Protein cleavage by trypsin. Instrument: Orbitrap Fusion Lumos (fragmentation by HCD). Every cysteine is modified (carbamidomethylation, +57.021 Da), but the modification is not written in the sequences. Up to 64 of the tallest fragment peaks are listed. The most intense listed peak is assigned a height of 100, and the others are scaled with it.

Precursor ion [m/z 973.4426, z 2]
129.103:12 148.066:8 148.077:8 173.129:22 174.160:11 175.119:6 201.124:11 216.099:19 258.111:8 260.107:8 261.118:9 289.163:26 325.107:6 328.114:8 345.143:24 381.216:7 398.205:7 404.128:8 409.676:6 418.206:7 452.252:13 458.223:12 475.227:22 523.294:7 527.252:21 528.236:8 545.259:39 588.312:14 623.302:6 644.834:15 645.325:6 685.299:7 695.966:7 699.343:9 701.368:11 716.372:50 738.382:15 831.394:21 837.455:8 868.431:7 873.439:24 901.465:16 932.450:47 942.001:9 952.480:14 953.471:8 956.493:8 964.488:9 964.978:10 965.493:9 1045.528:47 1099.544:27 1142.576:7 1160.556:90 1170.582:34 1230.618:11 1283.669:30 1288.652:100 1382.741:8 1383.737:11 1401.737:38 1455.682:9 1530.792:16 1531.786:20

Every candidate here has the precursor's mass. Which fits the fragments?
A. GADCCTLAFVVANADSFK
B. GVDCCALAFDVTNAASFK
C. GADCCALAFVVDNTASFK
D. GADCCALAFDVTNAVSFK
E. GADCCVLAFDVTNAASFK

GADCCVLAFDVTNAASFK, choice E. Ion matches (b and y): 3 for A, 9 for B, 4 for C, 3 for D and 11 for E.

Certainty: 0.99
Labelled peaks:
  129.103 y1-H2O
  216.099 a3
  381.216 y3
  404.128 b4
  452.252 y4
  523.294 y5
  738.382 y7
  837.455 y8
  952.480 y9
  1099.544 y10
  1170.582 y11
  1283.669 y12
  1382.741 y13
  1383.737 y13 13C
Probable second peptide in the scan: SLSQEIKDLTDQLGEGGR/2 at m/z 973.49, with y1 175.119, b2 201.124, y3 289.163, y4 418.206, y5 475.227, b5 545.259, y6 588.312, y7 716.372, b8 901.465, y9 932.450, y10 1045.528, y11 1160.556, y12 1288.652, y13 1401.737, y14 1530.792